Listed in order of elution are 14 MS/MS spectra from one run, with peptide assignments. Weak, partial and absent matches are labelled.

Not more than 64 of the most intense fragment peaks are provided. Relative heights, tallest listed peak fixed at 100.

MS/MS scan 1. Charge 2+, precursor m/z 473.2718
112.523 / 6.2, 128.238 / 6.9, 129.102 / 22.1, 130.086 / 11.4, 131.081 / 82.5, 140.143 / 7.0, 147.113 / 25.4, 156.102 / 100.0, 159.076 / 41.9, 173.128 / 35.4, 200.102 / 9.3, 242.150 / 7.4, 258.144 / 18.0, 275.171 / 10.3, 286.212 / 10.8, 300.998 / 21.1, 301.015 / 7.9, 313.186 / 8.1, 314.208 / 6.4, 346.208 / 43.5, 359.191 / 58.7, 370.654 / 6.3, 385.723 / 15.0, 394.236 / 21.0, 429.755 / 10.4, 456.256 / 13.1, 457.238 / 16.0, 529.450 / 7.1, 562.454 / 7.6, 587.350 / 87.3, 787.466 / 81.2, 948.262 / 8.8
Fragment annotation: 147.113 = y1 +K, 275.171 = y2 +Q, 346.208 = y3 +A, 587.350 = y5 +LQ, 787.466 = y6 +K[+72.0211], 394.236 = y6++, 429.755 = y7++ +A, 159.076 = b2 +SA, 359.191 = b3 +K[+72.0211], 129.102 = y1-H2O, 130.086 = y1-NH3, 258.144 = y2-NH3, 456.256 = y4-H2O, 457.238 = y4-NH3, 385.723 = y6-NH3++, 131.081 = a2, 200.102 = int. QA, 242.150 = int. LQ, 286.212 = int. K[+72.0211]L-CO, 313.186 = int. LQA, 314.208 = int. K[+72.0211]L
Assignment: SAK[+72.0211]LQAQK, 75%; alternatively another sequence or form, 25%

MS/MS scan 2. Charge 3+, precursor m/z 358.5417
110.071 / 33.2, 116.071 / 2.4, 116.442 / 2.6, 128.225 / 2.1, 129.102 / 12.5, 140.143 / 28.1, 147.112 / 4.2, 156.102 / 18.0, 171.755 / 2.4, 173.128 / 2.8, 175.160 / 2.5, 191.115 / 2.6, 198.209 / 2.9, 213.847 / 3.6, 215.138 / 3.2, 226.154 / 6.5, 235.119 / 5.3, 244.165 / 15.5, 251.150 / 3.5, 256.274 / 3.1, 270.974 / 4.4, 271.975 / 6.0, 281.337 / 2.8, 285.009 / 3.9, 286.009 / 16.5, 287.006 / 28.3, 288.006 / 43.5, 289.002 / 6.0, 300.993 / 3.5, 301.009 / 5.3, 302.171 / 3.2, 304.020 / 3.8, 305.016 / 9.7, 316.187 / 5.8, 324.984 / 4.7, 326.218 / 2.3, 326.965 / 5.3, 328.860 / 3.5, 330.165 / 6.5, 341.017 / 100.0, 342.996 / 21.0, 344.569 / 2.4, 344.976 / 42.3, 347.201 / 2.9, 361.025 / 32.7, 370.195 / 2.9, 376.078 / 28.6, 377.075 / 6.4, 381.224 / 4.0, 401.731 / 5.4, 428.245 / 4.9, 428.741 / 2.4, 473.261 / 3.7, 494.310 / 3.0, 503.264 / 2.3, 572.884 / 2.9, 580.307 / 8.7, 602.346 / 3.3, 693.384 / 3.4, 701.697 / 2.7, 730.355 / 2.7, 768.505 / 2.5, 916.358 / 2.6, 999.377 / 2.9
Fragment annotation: 147.112 = y1 +K, 244.165 = y2 +P, 381.224 = y3 +H, 191.115 = y3++, 494.310 = y4 +I, 316.187 = y5++ +H, 330.165 = b2 +K[+72.0211]E, 580.307 = b4 +IH, 693.384 = b5 +I, 347.201 = b5++, 129.102 = y1-H2O, 226.154 = y2-H2O, 428.245 = y7-H2O++, 173.128 = a1, 302.171 = a2, 110.071 = imm. H
Assignment: K[+72.0211]EIHIHPK, 55%; alternatively another sequence or form, 45%

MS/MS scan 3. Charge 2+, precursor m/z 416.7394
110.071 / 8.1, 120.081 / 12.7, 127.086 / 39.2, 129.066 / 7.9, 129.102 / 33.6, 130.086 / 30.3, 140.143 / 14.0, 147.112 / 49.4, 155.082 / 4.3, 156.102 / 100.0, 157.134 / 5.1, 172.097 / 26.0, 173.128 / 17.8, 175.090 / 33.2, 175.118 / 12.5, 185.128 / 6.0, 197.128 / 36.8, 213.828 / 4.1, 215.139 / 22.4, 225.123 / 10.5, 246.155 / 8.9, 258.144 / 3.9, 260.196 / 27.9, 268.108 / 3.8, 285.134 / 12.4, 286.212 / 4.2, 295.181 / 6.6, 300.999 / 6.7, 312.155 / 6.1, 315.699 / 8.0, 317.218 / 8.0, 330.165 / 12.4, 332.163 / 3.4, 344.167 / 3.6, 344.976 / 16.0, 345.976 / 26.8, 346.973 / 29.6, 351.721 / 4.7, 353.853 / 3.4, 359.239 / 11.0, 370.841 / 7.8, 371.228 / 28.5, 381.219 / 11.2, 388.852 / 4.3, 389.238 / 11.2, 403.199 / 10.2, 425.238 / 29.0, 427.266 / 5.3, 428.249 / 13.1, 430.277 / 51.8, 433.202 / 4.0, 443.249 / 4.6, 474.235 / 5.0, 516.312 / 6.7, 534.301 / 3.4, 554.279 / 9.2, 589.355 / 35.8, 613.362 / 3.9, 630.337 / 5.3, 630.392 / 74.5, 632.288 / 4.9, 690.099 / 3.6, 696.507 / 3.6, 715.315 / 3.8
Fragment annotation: 175.118 = y1 +R, 246.155 = y2 +A, 359.239 = y3 +L, 430.277 = y4 +A, 630.392 = y5 +K[+72.0211], 315.699 = y5++, 381.219 = y6++ +M, 403.199 = b3 +AMK[+72.0211], 474.235 = b4 +A, 613.362 = y5-NH3, 175.090 = a2
Assignment: AMK[+72.0211]ALAR, 90%
Modifications: lactylation on K3
Calculated mass: 831.4637 Da
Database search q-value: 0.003
Stretches of unproven order: none

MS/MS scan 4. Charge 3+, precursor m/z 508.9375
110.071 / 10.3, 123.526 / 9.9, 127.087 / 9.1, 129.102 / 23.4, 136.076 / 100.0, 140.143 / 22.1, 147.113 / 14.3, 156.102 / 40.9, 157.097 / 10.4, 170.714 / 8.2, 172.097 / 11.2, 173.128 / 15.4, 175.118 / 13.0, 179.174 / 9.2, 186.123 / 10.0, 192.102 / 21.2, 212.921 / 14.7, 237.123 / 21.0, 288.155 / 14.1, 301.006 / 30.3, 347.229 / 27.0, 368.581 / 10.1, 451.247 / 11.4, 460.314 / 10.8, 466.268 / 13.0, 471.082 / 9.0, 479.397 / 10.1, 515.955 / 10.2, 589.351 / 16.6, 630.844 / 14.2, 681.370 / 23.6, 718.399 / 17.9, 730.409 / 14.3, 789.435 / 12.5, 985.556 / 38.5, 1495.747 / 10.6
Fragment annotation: 147.113 = y1 +K, 347.229 = y2 +K[+72.0211], 460.314 = y3 +L, 589.351 = y4 +E, 718.399 = y5 +E, 789.435 = y6 +A, 985.556 = y8 +PV, 630.844 = y10++ +M[+15.9949]K, 681.370 = y11++ +T, 129.102 = y1-H2O, 237.123 = a2, 136.076 = imm. Y
Assignment: YTM[+15.9949]KPVAEELK[+72.0211]K, 90%
Modifications: oxidation on M3 and lactylation on K11
Calculated mass: 1523.7905 Da
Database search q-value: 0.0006
Stretches of unproven order: M3-K4, P5-V6

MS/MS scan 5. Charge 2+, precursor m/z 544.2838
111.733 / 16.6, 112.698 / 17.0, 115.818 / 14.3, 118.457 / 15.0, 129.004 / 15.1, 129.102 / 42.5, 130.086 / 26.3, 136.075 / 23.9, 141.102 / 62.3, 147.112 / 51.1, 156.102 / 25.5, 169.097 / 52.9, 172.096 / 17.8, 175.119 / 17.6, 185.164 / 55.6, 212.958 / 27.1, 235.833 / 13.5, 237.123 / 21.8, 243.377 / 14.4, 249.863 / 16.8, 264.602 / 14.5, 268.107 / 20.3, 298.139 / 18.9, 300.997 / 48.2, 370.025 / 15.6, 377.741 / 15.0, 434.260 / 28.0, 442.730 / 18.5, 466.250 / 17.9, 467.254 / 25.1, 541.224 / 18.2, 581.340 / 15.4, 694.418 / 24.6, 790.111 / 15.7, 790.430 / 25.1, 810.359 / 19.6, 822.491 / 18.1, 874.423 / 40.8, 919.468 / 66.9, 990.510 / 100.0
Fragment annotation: 147.112 = y1 +K, 434.260 = y4 +SSI, 790.430 = y7 +QDI, 919.468 = y8 +E, 990.510 = y9 +A, 169.097 = b2 +PA, 298.139 = b3 +E, 541.224 = b5 +QD, 129.102 = y1-H2O, 130.086 = y1-NH3, 810.359 = b8-H2O, 141.102 = a2
Assignment: PAEQDISSIK, 99%
Modifications: none
Calculated mass: 1086.5557 Da
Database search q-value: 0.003
Stretches of unproven order: Q4-D5, S7-I9

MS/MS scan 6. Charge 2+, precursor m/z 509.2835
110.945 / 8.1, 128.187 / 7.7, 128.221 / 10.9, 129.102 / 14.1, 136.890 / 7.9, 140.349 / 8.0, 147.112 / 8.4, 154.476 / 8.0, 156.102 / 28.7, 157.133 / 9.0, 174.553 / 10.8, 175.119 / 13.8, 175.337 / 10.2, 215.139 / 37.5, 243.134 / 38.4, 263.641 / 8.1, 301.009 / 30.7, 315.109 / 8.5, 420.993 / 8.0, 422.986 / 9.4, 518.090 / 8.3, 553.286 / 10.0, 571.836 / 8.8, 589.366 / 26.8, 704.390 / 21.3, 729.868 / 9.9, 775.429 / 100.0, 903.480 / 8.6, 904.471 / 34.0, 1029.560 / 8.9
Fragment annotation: 175.119 = y1 +R, 589.366 = y4 +TK[+72.0211]L, 704.390 = y5 +D, 775.429 = y6 +A, 904.471 = y7 +E, 243.134 = b2 +IE, 215.139 = a2
Assignment: IEADTK[+72.0211]LR, 90%
Modifications: lactylation on K6
Calculated mass: 1016.5502 Da
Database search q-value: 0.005
Stretches of unproven order: T5-L7

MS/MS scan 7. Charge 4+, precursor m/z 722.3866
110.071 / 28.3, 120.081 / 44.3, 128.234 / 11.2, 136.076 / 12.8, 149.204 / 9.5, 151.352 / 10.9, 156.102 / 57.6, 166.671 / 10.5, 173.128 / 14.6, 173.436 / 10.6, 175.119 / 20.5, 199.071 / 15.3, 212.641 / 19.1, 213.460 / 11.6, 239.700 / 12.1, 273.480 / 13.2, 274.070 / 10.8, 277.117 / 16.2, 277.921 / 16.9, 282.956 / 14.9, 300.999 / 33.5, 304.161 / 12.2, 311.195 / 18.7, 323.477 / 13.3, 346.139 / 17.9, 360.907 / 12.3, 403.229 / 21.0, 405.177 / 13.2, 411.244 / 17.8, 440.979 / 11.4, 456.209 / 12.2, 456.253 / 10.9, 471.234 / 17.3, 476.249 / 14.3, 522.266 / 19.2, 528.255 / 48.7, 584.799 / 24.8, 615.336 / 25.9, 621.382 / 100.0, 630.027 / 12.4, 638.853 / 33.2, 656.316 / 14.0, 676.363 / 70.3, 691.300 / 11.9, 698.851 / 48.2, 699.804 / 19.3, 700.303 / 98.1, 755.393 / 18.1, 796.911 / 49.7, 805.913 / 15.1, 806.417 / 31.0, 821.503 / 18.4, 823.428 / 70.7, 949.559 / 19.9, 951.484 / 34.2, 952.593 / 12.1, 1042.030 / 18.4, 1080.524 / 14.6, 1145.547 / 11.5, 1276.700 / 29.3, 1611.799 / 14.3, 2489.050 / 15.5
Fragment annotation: 175.119 = y1 +R, 411.244 = y3 +HV, 621.382 = y5 +PI, 311.195 = y5++, 821.503 = y6 +K[+72.0211], 949.559 = y7 +Q, 1276.700 = y10 +PTE, 638.853 = y10++, 471.234 = b8++, 528.255 = b9++ +N, 584.799 = b10++ +I, 698.851 = b12++ +LD, 755.393 = b13++ +L, 805.913 = b14++ +T, 796.911 = b14-H2O++, 456.209 = int. PTEQ, 110.071 = imm. H, 136.076 = imm. Y
Assignment: SRPYTAQHNILDLTPTEQK[+72.0211]PIHVR, 40%; alternatively another sequence or form, 60%

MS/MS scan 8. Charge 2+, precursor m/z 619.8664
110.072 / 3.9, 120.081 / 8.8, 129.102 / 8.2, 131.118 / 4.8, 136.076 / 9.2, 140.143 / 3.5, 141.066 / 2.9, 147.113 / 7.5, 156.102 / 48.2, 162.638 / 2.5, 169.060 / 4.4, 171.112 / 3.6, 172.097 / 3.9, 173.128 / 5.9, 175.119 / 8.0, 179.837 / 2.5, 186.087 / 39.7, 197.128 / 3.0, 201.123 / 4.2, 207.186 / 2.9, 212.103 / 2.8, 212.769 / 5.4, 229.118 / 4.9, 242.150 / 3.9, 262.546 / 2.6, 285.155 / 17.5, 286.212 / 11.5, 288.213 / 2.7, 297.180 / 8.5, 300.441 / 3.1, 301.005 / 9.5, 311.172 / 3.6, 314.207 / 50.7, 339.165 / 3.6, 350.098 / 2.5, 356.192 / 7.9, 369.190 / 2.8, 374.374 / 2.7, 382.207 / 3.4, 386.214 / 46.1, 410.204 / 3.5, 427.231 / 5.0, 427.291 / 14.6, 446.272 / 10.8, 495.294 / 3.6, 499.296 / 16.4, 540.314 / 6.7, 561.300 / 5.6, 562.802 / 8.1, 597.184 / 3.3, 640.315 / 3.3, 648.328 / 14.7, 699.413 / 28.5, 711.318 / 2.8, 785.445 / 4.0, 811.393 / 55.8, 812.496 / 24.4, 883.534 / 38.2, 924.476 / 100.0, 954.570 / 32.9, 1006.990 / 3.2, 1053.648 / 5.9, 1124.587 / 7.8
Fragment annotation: 175.119 = y1 +R, 386.214 = y4 +PGG, 499.296 = y5 +I, 699.413 = y6 +K[+72.0211], 812.496 = y7 +L, 883.534 = y8 +A, 954.570 = y9 +A, 1053.648 = y10 +V, 186.087 = b2 +AN, 285.155 = b3 +V, 356.192 = b4 +A, 427.231 = b5 +A, 540.314 = b6 +L, 369.190 = y4-NH3, 169.060 = b2-NH3, 339.165 = b4-NH3, 410.204 = b5-NH3, 495.294 = b10-H2O++, 212.103 = int. PGG, 242.150 = int. VAA, 427.291 = int. LK[+72.0211]I
Assignment: ANVAALK[+72.0211]IPGGR, 90%
Modifications: lactylation on K7
Calculated mass: 1237.7143 Da
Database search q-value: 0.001
Stretches of unproven order: A1-N2, P9-G11

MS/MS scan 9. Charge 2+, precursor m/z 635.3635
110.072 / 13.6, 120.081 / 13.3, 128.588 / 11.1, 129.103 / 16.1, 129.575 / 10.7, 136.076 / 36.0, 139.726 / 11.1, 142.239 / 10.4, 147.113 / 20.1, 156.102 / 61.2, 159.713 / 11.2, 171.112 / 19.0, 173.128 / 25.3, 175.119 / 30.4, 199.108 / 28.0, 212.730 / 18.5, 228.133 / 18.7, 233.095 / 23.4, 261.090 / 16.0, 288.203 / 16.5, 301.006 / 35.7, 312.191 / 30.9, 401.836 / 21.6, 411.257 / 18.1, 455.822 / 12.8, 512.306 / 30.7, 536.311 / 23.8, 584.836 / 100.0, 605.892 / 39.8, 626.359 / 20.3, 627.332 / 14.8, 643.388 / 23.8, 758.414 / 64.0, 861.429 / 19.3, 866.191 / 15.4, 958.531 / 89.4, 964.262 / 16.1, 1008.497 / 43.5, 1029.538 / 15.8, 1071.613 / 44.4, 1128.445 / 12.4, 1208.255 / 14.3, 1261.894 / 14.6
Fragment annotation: 175.119 = y1 +R, 288.203 = y2 +I, 643.388 = y5 +QLN, 758.414 = y6 +D, 958.531 = y7 +K[+72.0211], 1071.613 = y8 +I, 536.311 = y8++, 584.836 = y9++ +P, 199.108 = b2 +TP, 312.191 = b3 +I, 512.306 = b4 +K[+72.0211], 627.332 = b5 +D, 171.112 = a2, 626.359 = prec-H2O++, 228.133 = int. LN, 411.257 = int. PIK[+72.0211]
Assignment: TPIK[+72.0211]DQLNIR, 90%
Modifications: lactylation on K4
Calculated mass: 1268.7088 Da
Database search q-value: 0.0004
Stretches of unproven order: Q6-N8

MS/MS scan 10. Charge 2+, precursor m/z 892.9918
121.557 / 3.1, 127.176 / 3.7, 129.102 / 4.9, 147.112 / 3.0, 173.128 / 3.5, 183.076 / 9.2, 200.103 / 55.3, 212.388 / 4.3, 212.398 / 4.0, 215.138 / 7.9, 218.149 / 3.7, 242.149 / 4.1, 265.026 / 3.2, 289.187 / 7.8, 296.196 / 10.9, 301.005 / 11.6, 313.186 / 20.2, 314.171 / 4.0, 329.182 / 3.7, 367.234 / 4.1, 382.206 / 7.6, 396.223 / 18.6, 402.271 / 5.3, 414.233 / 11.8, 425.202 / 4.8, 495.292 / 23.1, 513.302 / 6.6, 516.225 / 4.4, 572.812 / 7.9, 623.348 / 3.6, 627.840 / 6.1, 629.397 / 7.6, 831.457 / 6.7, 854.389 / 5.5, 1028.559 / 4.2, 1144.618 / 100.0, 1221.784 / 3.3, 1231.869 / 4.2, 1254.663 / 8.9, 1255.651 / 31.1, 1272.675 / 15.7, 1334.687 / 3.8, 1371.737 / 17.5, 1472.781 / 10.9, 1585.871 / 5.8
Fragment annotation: 147.112 = y1 +K, 218.149 = y2 +A, 1144.618 = y10, 572.812 = y10++, 1272.675 = y11 +Q, 1371.737 = y12 +V, 1472.781 = y13 +T, 1585.871 = y14 +L, 200.103 = b2 +AQ, 313.186 = b3 +L, 414.233 = b4 +T, 513.302 = b5 +V, 129.102 = y1-H2O, 1254.663 = y11-H2O, 1255.651 = y11-NH3, 627.840 = y11-H2O++, 183.076 = b2-NH3, 396.223 = b4-H2O, 495.292 = b5-H2O, 623.348 = b6-H2O, 215.138 = int. LT, 242.149 = int. QL, 329.182 = int. TVQ
Assignment: AQLTVQPK[+58.0055]SDNLLTAK, 35%; alternatively another sequence or form, 65%

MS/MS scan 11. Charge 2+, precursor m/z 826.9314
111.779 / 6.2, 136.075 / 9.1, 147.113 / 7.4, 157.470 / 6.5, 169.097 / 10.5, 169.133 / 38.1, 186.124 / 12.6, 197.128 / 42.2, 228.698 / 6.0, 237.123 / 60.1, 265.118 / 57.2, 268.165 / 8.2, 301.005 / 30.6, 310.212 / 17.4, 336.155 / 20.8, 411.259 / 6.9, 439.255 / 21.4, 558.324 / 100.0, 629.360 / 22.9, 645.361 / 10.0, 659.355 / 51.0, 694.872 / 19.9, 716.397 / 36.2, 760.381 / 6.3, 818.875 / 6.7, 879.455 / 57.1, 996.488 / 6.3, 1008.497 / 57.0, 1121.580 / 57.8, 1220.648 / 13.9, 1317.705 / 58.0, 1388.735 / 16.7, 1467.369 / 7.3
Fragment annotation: 147.113 = y1 +K, 558.324 = y5, 629.360 = y6 +A, 716.397 = y7 +S, 879.455 = y8 +Y, 1008.497 = y9 +E, 1121.580 = y10 +L, 1220.648 = y11 +V, 1317.705 = y12 +P, 659.355 = y12++, 1388.735 = y13 +A, 694.872 = y13++, 265.118 = b2 +TY, 336.155 = b3 +A, 645.361 = b6 +PVL, 237.123 = a2, 169.097 = int. AP, 169.133 = int. PV-CO, 197.128 = int. PV, 268.165 = int. APV, 310.212 = int. PVL, 439.255 = int. PVLE, 136.075 = imm. Y
Assignment: TYAPVLEYSAPGGK[+72.0211]K, 85%; alternatively another sequence or form, 15%
Modifications: lactylation on K14
Calculated mass: 1651.8457 Da
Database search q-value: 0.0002
Stretches of unproven order: T1-Y2, P11-K14

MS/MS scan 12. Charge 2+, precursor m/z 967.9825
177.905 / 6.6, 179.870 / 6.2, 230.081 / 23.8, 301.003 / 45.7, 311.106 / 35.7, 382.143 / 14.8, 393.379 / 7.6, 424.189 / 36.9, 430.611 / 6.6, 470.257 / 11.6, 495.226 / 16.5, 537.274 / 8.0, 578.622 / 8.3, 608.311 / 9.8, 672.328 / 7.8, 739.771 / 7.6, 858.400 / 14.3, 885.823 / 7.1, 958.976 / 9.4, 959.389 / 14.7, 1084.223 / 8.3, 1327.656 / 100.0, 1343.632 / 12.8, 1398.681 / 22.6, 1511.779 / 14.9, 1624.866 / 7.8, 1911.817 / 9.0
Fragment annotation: 470.257 = y4, 1327.656 = y11, 1398.681 = y12 +A, 1511.779 = y13 +L, 1624.866 = y14 +I, 311.106 = b2 +YM[+15.9949], 424.189 = b3 +I, 537.274 = b4 +L, 608.311 = b5 +A, 958.976 = prec-H2O++
Assignment: YM[+15.9949]ILAPATMQK[+72.0211]EPEPK, 35%; alternatively another sequence or form, 65%

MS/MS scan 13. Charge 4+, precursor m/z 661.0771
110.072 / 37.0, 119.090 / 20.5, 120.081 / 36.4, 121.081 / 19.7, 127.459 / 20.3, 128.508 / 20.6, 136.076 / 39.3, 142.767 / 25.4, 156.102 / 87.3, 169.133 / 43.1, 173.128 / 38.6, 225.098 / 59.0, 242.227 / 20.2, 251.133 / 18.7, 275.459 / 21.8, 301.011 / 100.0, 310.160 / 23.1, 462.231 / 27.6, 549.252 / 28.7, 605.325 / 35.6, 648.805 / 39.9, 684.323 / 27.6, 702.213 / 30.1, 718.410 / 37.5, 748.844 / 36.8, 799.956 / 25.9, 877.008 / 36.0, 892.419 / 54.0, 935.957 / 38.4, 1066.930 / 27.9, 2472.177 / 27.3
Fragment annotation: 462.231 = y4, 648.805 = y11++, 684.323 = y12++ +A, 748.844 = y13++ +E, 225.098 = b2 +SH, 110.072 = imm. H, 120.081 = imm. F
Assignment: SHLLMFLSK[+86.0368]EAGHFDQHLESAR isolated at M+2, 40%; alternatively another sequence or form, 60%

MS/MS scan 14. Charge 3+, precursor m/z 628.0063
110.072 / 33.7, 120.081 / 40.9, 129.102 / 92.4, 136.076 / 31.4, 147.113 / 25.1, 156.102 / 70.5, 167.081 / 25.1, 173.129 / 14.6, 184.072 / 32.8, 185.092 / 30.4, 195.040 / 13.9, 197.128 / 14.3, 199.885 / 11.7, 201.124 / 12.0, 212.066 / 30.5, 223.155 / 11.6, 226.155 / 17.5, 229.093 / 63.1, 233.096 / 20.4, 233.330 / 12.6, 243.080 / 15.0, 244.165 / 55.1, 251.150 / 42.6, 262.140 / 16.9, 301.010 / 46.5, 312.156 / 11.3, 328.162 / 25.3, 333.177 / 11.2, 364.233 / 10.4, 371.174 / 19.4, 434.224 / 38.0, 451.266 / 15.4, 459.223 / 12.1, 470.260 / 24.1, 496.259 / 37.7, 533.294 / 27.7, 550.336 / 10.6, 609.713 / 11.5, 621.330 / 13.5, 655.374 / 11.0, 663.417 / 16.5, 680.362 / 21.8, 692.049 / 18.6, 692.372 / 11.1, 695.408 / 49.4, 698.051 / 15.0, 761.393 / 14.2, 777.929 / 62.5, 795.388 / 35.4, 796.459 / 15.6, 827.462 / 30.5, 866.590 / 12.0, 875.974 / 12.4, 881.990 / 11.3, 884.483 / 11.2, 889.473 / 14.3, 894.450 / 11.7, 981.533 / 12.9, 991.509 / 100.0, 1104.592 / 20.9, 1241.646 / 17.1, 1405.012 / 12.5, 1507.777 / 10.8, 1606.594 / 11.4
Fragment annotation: 147.113 = y1 +K, 262.140 = y2 +D, 333.177 = y3 +A, 434.224 = y4 +T, 533.294 = y5 +V, 680.362 = y6 +F, 795.388 = y7 +D, 894.450 = y8 +V, 991.509 = y9 +P, 496.259 = y9++, 1104.592 = y10 +L, 1241.646 = y11 +H, 621.330 = y11++, 777.929 = y13++ +K[+72.0211]L, 827.462 = y14++ +V, 884.483 = y15++ +N, 229.093 = b2 +NN, 328.162 = b3 +V, 129.102 = y1-H2O, 875.974 = y15-NH3++, 212.066 = b2-NH3, 761.393 = b6-NH3, 173.129 = int. VT-CO, 197.128 = int. PV, 201.124 = int. VT, 223.155 = int. LH-CO, 251.150 = int. LH, 312.156 = int. PVD, 364.233 = int. LHL, 451.266 = int. K[+72.0211]LH, 459.223 = int. PVDF, 550.336 = int. VK[+72.0211]LH, 110.072 = imm. H, 120.081 = imm. F
Assignment: NNVK[+72.0211]LHLPVDFVTADK, 90%
Modifications: lactylation on K4
Calculated mass: 1880.9996 Da
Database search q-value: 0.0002
Stretches of unproven order: K4-L5

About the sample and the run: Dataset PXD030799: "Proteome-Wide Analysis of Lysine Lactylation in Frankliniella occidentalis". Organism of origin: Frankliniella sp. BIOUG14947-G11. Survey of lysine lactylation across the proteome of the western flower thrips, a vector of plant viruses. Whole thrips proteins were digested and lactylated peptides were enriched with an anti-lactyllysine antibody; there are no experimental groups. Whole thrips ground in liquid nitrogen, urea lysis, TCA precipitation, trypsin digestion, anti-L-lactyllysine antibody immunoaffinity enrichment; nanoLC reversed-phase C18, 60 min gradient, Orbitrap data-dependent MS/MS (HCD). Experimental condition: material: whole insect; extract: anti-lactyllysine immunoaffinity enrichment. The protease used was trypsin. Peptides were fragmented with HCD and the spectra were recorded on Q Exactive HF.